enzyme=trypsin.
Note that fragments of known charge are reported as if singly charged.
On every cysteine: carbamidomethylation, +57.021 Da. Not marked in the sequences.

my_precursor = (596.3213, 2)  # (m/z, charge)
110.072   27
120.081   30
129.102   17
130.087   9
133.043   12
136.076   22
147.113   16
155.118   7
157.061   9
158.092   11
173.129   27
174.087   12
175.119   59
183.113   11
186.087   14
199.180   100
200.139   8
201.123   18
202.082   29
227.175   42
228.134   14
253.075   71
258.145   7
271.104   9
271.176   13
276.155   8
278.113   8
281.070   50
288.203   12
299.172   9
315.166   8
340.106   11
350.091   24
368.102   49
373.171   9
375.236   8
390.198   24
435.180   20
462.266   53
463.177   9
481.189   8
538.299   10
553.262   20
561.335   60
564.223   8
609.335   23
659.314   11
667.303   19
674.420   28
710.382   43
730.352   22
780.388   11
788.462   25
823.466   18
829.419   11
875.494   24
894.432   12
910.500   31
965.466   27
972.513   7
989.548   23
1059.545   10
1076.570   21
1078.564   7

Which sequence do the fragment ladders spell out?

Precursor record: m/z 596.3213 | charge 2+ | neutral mass 1190.628 Da.

The y-ion series, read from the C-terminus, with a start of 19.018 (water plus a proton):
y1 147.113: +128.095 = K
y2 276.155: +129.042 = E
y3 390.198: +114.043 = N
y4 553.262: +163.064 = Y
y5 667.303: +114.041 = N
y6 780.388: +113.085 = L/I
y7 894.432: +114.044 = N
y8 965.466: +71.034 = A
From: last y ion; to: whole peptide (MH+); difference: 226.17 = a gap consistent with L/I + L/I

These singly charged ions give only part of the sequence: <gap 226.17>ANLNYNEK. Read L as L or I.

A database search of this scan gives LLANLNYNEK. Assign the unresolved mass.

226.17 = LL (calculated 226.168)
The peptide's calculated mass is 1190.630 Da.

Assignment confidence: firm, 99%
Assignments:
m/z 129.102: y1-H2O
m/z 130.087: y1-NH3
m/z 136.076: imm Y
m/z 147.113: y1
m/z 199.180: a2
m/z 227.175: b2
m/z 258.145: y2-H2O
m/z 276.155: y2
m/z 299.172: int(LAN)
m/z 373.171: y3-NH3
m/z 390.198: y3
m/z 553.262: y4
m/z 667.303: y5
m/z 780.388: y6
m/z 894.432: y7
m/z 965.466: y8